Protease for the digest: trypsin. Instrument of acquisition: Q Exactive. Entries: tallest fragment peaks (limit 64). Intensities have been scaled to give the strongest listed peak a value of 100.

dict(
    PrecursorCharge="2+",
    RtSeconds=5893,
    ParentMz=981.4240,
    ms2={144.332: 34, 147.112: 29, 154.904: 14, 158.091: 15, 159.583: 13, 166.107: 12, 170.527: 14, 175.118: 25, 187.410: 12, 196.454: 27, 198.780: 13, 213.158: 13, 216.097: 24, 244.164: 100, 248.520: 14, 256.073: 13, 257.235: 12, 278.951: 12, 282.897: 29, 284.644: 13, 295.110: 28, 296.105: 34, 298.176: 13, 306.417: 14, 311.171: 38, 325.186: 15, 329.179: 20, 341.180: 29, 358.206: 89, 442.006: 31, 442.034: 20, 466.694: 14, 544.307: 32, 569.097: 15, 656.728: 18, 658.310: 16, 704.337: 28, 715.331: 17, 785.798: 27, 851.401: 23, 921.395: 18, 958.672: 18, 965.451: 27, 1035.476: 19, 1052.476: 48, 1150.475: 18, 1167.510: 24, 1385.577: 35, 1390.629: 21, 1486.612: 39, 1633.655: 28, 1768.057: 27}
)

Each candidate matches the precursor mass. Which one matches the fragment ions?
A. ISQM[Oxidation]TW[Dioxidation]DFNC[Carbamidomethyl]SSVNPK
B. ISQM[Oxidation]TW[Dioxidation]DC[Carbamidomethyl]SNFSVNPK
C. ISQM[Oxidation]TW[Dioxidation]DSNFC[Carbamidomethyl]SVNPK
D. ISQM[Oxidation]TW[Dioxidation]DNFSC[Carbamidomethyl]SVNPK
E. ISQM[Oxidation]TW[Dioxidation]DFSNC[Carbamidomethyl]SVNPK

C, which is ISQM[Oxidation]TW[Dioxidation]DSNFC[Carbamidomethyl]SVNPK.

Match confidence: 90%
Fragment ions:
  147.112 y1
  216.097 SQ internal
  244.164 y2
  311.171 b3-H2O
  329.179 b3
  341.180 y3-NH3
  358.206 y3
  544.307 y5
  704.337 y6
  851.401 y7
  965.451 y8
  1052.476 y9
  1150.475 y10-NH3
  1167.510 y10
  1385.577 y11
  1486.612 y12
  1633.655 y13